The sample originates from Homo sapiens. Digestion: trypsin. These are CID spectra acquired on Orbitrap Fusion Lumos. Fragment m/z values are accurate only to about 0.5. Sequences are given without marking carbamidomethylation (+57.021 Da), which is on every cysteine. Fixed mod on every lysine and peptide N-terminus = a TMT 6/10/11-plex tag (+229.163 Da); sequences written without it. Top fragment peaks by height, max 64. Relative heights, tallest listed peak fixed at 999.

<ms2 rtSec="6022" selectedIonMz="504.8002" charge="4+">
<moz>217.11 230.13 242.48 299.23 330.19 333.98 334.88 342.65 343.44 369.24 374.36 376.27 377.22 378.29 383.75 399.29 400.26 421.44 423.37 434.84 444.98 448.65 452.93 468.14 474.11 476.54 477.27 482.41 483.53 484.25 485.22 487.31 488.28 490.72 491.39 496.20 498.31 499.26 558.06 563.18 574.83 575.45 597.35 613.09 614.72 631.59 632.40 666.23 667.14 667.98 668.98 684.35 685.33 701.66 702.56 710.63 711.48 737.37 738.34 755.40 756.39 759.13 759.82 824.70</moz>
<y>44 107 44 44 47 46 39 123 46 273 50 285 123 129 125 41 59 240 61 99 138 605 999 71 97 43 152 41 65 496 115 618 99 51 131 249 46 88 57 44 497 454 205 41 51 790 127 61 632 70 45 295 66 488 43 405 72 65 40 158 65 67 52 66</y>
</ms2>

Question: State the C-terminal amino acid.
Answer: Arginine, written R.

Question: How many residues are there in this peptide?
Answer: Length: 14 residues.

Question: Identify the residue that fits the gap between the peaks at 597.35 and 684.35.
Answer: The spacing of 87.00 matches serine (S), whose residue mass is 87.03.

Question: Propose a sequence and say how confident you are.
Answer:
  VFAKPFLASLDGHR [confident]

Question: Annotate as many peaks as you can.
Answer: y3 369.24, y4 484.25, y5 597.35, y6 684.35, y6(2+) 342.65, y7 755.40, y7(2+) 378.29, y8(2+) 434.84, b4(2+) 452.93, b6(2+) 574.83, b7(2+) 631.59, b8(2+) 667.14, b9(2+) 710.63, b11(2+) 824.70, y7-H2O 737.37, y9-H2O(2+) 499.26, b9-H2O(2+) 701.66, y4 13C 485.22, y6 13C 685.33, y7 13C 756.39

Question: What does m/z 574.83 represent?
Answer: Identity of m/z 574.83: b6(2+) - the first 6 residues (VFAKPF), charge 2+.

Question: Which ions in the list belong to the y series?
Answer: y3, y4, y5, y6, y7 and y8.

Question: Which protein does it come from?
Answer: DDB1- and CUL4-associated factor 13 (DCAF13, Q9NV06), residues 53 to 66.

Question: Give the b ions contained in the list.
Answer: b4, b6, b7, b8, b9 and b11.